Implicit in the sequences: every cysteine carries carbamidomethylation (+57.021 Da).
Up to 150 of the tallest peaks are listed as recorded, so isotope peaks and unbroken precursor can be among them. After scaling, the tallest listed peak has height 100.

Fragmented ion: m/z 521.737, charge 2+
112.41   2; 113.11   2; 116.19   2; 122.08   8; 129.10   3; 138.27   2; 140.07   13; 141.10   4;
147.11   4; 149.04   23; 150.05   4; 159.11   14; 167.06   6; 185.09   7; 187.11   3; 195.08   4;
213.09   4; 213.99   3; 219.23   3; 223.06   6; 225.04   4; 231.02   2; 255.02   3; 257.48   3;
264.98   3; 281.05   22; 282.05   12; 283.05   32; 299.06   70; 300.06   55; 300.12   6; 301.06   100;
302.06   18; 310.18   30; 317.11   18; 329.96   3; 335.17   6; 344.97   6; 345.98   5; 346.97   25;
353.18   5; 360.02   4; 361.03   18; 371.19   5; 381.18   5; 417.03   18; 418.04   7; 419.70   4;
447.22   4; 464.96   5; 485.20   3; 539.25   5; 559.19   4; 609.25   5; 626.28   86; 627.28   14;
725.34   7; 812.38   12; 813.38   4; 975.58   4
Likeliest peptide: ETSVSNDYK (0.99)
Chemical formula: C43H67N11O19
Calculated monoisotopic mass: 1041.4615 Da
Matched intensity: 25%
Source protein: Protein arginine N-methyltransferase 8 (PRMT8, Q9NR22)
Residues: 384-392
Species: Homo sapiens
Order not shown by the fragments: E1-T2, S5-D7
Fragment matches:
- y1-H2O, 129.10
- y1, 147.11
- b2-H2O, 213.09
- b3-H2O, 300.12
- y2, 310.18
- int(SND), 317.11
- y5-NH3, 609.25
- y5, 626.28
- y5 13C, 627.28
- y6, 725.34
- y7, 812.38
- y7 13C, 813.38

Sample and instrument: The sample material stems from Homo sapiens. Method used for fragmentation: HCD.